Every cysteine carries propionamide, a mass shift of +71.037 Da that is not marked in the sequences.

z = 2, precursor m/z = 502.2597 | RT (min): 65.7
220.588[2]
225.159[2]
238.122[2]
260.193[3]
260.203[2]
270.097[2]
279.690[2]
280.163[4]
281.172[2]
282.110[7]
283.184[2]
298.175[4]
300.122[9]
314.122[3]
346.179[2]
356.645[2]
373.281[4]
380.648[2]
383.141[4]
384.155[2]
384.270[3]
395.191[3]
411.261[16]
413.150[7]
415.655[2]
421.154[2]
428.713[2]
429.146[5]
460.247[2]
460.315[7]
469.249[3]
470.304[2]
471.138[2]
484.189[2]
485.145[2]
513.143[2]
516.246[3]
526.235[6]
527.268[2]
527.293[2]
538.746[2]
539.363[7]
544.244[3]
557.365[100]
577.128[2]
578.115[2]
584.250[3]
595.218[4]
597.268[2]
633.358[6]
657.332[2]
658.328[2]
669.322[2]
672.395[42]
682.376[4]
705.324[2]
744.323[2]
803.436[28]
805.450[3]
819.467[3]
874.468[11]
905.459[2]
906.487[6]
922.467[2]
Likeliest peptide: EAMDPSILK (confidence 99%)
Elemental formula: C43H74N10O15S
Theoretical neutral mass: 1002.5056 Da
Precursor mass error: -0.7 ppm
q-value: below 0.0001
Protein's organism: Homo sapiens
Stretches of unproven order: L8-K9
Peak annotations: 260.193 -> y2; 280.163 -> int(PSI-H2O); 298.175 -> int(PSI); 314.122 -> b3-H2O; 373.281 -> y3; 411.261 -> int(PSIL); 429.146 -> b4-H2O; 460.315 -> y4; 539.363 -> y5-H2O; 557.365 -> y5; 672.395 -> y6; 744.323 -> b7; 803.436 -> y7; 874.468 -> y8

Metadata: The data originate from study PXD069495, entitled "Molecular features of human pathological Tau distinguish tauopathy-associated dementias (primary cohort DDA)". Organism of origin: Homo sapiens. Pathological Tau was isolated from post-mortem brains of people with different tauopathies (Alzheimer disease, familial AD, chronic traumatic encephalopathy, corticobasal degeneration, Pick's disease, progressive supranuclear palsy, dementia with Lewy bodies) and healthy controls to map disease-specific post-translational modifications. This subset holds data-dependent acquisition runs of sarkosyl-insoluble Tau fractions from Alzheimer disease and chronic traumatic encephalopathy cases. The sample: material: cerebral cortex; clinical group: chronic traumatic encephalopathy; extract: sarkosyl-insoluble fraction. Proteolysis was carried out with trypsin. The instrument in this experiment was timsTOF Pro.